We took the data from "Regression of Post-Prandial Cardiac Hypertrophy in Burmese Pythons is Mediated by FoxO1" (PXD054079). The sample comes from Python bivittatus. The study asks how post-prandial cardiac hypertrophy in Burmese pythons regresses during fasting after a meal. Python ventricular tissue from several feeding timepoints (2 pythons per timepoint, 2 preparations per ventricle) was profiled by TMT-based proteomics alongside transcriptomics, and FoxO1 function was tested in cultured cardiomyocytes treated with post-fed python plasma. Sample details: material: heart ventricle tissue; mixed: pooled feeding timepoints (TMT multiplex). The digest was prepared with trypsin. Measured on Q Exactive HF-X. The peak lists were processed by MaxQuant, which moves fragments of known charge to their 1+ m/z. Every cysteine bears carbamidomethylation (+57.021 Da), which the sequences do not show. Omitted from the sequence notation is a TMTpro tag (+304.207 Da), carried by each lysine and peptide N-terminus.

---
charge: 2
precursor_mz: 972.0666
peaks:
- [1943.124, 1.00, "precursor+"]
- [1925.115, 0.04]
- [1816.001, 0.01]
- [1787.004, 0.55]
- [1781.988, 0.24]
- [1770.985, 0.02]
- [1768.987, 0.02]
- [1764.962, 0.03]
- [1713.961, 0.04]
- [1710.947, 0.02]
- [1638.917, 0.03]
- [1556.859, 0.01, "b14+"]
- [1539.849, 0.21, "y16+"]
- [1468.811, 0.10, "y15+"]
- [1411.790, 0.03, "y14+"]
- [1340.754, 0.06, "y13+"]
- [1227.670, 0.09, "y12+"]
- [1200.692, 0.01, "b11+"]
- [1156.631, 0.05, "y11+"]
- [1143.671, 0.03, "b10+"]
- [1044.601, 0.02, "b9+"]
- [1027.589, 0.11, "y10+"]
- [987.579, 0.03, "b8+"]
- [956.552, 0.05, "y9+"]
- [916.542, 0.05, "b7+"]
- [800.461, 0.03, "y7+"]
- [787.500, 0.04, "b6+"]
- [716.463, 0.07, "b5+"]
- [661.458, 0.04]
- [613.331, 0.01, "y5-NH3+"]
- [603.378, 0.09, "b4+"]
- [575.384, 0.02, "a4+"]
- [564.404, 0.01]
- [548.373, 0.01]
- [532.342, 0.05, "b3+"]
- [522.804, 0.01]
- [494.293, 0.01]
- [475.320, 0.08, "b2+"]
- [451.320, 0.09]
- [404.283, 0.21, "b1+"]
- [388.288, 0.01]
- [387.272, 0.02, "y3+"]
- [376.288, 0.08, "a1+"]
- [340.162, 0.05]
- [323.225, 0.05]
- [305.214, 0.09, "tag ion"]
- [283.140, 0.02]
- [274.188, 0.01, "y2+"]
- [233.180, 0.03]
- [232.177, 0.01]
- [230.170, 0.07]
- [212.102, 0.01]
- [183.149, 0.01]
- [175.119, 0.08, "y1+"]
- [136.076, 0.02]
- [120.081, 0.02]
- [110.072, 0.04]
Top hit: VAGALAEAGVGLNEIVR
Match confidence: confident, 99%
Mods: only the fixed ones
Elemental formula: C79[13C]7H148N22[15N]2O26
Calculated mass: 1942.1172 Da
Mass error: +0.7 ppm
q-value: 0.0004
From protein: Triokinase/FMN cyclase (TKFC, A0A9F3QVN5)
Organism: Python bivittatus
Measured neutral mass: 1942.119 Da
Order not fixed by the main ion series: L12-E14